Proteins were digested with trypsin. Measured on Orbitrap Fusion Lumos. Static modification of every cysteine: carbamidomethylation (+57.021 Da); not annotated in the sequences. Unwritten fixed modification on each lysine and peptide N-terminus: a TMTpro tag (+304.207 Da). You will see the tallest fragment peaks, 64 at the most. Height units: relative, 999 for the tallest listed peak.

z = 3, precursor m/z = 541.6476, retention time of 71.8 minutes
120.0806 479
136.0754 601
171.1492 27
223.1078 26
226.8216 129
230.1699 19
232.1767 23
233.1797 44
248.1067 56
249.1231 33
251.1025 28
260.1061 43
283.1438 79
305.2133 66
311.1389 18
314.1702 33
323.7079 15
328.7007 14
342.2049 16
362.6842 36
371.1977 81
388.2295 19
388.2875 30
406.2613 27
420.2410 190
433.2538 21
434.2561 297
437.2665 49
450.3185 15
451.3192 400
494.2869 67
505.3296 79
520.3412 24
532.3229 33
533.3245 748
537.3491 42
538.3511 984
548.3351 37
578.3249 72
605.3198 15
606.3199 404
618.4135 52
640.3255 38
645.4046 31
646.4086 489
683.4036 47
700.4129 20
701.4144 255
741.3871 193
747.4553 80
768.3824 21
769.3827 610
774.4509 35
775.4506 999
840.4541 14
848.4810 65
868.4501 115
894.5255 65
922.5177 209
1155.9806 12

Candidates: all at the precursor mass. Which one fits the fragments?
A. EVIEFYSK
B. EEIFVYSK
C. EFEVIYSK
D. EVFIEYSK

A - EVIEFYSK.

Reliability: 0.99
Peak labels:
  451.3192 y1
  538.3511 y2
  701.4144 y3
  848.4810 y4
  434.2561 b1
  533.3245 b2
  646.4086 b3
  775.4506 b4
  922.5177 b5
  520.3412 y2-H2O
  683.4036 y3-H2O
  342.2049 y3-H2O^2+
  406.2613 a1
  505.3296 a2
  618.4135 a3
  747.4553 a4
  894.5255 a5
  223.1078 int. YS-CO
  251.1025 int. YS
  283.1438 int. FY-CO
  311.1389 int. FY
  120.0806 imm(F)
  136.0754 imm(Y)
  305.2133 tag ion